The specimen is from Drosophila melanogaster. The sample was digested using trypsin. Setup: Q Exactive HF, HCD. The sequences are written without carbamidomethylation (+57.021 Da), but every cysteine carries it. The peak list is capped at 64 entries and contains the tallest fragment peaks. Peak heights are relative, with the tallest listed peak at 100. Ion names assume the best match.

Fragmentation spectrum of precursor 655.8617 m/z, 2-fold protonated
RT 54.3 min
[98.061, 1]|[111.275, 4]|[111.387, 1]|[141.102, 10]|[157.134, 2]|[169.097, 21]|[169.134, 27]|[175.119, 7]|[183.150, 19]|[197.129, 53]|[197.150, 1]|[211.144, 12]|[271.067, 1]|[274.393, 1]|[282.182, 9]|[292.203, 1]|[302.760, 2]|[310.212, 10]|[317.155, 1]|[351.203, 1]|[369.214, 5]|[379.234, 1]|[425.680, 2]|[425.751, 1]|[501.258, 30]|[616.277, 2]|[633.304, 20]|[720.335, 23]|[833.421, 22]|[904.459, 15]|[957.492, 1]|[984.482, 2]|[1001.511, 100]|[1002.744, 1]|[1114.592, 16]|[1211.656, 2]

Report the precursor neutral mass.
(m/z − 1.00728) × 2 = 1309.709 Da.

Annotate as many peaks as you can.
175.119 [y1], 633.304 [y5], 720.335 [y6], 833.421 [y7], 904.459 [y8], 1001.511 [y9], 501.258 [y9++], 1114.592 [y10], 1211.656 [y11], 197.129 [b2], 310.212 [b3], 616.277 [y5-NH3], 984.482 [y9-NH3], 292.203 [b3-H2O], 169.134 [a2], 141.102 [internal PA-CO], 169.097 [internal PA], 183.150 [internal PL-CO], 211.144 [internal PL], 282.182 [internal LPA], 369.214 [internal PALS], 379.234 [internal PLPA]

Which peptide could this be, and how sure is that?
- VPLPALSPTMER | 0.99

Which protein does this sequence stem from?
dihydrolipoyllysine-residue acetyltransferase (Dlat, Q9VM14), residues 83 to 94.

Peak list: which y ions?
y1, y5, y6, y7, y8, y9, y10 and y11.